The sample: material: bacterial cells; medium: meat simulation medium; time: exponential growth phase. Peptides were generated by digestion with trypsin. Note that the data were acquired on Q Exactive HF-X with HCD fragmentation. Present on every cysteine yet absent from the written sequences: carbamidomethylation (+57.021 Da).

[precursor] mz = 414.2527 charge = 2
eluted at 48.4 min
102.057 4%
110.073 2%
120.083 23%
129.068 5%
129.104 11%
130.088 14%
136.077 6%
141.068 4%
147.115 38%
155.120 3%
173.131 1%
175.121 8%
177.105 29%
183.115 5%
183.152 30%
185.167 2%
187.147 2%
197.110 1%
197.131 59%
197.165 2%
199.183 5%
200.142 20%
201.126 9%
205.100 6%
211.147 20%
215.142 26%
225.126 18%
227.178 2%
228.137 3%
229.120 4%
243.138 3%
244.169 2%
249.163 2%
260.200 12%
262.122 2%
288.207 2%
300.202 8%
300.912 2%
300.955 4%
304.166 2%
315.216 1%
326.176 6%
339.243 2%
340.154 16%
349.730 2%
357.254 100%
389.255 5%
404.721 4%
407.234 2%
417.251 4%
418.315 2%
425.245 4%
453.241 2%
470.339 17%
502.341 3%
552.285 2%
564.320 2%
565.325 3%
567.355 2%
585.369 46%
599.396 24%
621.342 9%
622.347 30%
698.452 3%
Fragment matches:
147.115,y1 +K
260.200,y2 +I
357.254,y3 +P
470.339,y4 +L
585.369,y5 +D
698.452,y6 +L
349.730,y6(2+)
243.138,b2 +EL
129.104,y1-H2O
130.088,y1-NH3
339.243,y3-H2O
567.355,y5-H2O
225.126,b2-H2O
340.154,b3-H2O
453.241,b4-H2O
102.057,a1
215.142,a2
183.152,internal-LP-CO
201.126,internal-LD-CO
211.147,internal-LP
229.120,internal-LD
326.176,internal-DLP
Putative IDs:
  ELDLPIK [99%]
Modified residues: none; Calculated mass: 826.4800 Da; Precursor mass error: +13.1 ppm; Explained intensity: 56%; Backbone bonds with an ion: 6 of 6; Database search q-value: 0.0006; From protein: Alanine racemase (alr, A0AAW9JZ65); Residues whose order the peaks leave open: none
Likely also present: GFGFIER, charge 2, m/z 413.22; its peaks: y1 175.121, b2 205.100, b3 262.122, y2 304.166, y3 417.251, y4 564.320, y5 621.342